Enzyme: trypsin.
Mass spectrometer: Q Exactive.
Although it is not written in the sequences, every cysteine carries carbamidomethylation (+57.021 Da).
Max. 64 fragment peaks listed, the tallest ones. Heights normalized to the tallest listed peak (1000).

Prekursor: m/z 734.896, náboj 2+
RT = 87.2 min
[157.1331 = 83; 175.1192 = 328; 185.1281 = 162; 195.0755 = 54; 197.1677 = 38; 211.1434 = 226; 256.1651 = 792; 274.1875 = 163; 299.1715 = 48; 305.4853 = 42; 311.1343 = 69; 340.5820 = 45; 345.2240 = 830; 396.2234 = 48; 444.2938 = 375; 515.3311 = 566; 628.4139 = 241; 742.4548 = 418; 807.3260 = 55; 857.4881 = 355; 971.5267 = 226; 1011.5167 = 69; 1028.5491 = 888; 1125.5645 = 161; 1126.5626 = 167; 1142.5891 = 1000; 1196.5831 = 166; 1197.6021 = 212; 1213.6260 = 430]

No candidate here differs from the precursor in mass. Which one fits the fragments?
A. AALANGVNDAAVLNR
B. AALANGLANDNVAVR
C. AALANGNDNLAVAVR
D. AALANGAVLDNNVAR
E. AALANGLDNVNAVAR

C - AALANGNDNLAVAVR. Matches (b and y ions) = 6 for A, 9 for B, 13 for C, 7 for D and 7 for E.

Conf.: 99%
Fragment matches: 175.12 y(1), 274.19 y(2), 345.22 y(3), 444.29 y(4), 515.33 y(5), 628.41 y(6), 742.45 y(7), 857.49 y(8), 971.53 y(9), 1028.55 y(10), 1142.59 y(11), 1213.63 y(12), 256.17 b(3), 1011.52 y(10)-NH3, 1125.56 y(11)-NH3, 157.13 internal AL-CO, 185.13 internal AL, 299.17 internal LAN, 1126.56 y(11)-NH3 M+1